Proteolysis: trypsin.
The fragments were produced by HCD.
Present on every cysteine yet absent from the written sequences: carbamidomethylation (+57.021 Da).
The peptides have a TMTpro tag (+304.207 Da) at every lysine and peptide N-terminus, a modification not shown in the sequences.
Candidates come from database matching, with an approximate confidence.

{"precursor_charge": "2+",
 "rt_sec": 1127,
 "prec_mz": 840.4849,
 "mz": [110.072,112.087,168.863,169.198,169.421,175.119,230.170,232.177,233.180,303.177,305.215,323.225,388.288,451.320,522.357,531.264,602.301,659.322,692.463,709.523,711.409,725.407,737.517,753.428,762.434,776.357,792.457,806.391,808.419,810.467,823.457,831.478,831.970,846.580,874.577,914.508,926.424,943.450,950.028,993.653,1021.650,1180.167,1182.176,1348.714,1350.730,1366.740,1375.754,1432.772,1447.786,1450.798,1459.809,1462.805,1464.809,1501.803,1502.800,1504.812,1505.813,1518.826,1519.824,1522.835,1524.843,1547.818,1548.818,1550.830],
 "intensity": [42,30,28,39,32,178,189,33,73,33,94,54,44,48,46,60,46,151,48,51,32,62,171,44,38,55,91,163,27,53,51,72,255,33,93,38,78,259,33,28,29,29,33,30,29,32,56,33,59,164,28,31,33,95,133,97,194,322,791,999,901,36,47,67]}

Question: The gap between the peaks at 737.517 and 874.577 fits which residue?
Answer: Spacing 137.060 -> histidine (H), residue mass 137.059.

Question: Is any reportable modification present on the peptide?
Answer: Negative.

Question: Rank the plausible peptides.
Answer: KHFGAGGNQR - very strong

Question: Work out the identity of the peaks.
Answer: 943.450 (y(9)) | 831.970 (parent-NH3(2+)) | 175.119 (y(1)) | 737.517 (b(1)) | 806.391 (y(8)) | 659.322 (y(7)) | 305.215 (intact tag) | 874.577 (b(2)) | 926.424 (y(9)-NH3) | 831.478 (parent-H2O(2+)) | 531.264 (y(5)) | 709.523 (a(1)) | 602.301 (y(6)) | 753.428 (b(9)(2+)) | 110.072 (immonium H) | 303.177 (y(2)) | 846.580 (a(2)) | 112.087 (immonium R-NH3) | 1021.650 (b(3)) | 993.653 (a(3))

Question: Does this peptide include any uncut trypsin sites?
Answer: Cleavage was missed after K1, for a total of 1.

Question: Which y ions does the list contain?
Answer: y1, y2, y5, y6, y7, y8 and y9.

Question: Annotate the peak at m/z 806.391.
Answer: The peak at m/z 806.391 comes from y(8), that is, the last 8 residues (FGAGGNQR), charge 1+.

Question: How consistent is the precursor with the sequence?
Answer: Theoretical m/z = 840.4829, thus error = +2.4 ppm.